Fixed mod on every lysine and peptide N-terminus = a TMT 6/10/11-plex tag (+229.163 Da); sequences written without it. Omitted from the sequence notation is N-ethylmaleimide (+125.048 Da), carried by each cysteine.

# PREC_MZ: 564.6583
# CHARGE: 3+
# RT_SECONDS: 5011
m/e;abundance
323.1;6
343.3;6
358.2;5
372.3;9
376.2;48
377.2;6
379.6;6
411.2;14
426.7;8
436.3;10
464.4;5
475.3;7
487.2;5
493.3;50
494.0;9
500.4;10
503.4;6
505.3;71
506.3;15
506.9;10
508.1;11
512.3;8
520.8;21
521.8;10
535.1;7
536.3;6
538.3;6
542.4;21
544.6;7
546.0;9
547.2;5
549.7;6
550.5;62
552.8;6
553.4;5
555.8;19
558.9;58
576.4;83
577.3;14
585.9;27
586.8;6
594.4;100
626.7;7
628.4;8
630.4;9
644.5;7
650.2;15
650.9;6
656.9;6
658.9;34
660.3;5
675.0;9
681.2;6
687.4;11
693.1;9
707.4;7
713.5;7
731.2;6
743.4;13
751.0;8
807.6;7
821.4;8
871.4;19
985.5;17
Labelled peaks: 376.2: y1 +K, 505.3: y2 +E, 576.4: y3 +A, 707.4: y4 +M, 821.4: y5 +N, 411.2: y5++, 475.3: y6++ +Q, 343.3: b1 +L, 630.4: b3 +TW, 743.4: b4 +L, 871.4: b5 +Q, 436.3: b5++, 985.5: b6 +N, 493.3: b6++, 594.4: b8++ +MA, 658.9: b9++ +E, 377.2: y1 isotope, 506.3: y2 isotope, 577.3: y3 isotope
Possible sequences:
  LTWLQNMAEK (0.99)
Calculated mass: 1690.9482 Da | Intensity explained: 52% | Backbone bonds with an ion: 8 of 9 | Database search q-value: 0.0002 | Source protein: Dedicator of cytokinesis protein 8 (Dock8, Q8C147) | Protein's organism: Mus musculus | Residues the ladder does not order: T2-W3

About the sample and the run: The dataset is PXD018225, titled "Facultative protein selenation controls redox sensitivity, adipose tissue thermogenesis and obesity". Species sampled: Mus musculus. For digestion, trypsin was used. Measured on LTQ Orbitrap Velos (CID). Fragment masses are of low resolution, good to about 0.5 m/z.